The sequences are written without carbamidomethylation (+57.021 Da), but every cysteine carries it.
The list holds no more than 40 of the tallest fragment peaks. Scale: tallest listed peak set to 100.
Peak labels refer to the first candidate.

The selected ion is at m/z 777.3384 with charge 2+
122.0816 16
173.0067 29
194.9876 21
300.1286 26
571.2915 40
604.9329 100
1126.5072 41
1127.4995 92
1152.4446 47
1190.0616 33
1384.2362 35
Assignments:
m/z 571.29: y5
m/z 1126.51: y10
m/z 300.13: b4
Call: QGGGQPPMDDPNQGR
Posterior probability: 0.60
Alternative assignments: none found

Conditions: Recorded for this sample: organism: Thalassiosira pseudonana; strain: CCMP1335; material: whole cells; treatment: zinc added (no cobalt); time: log phase; medium: EDTA-buffered trace metal seawater medium. Enzyme: trypsin. Instrument of acquisition: Q Exactive.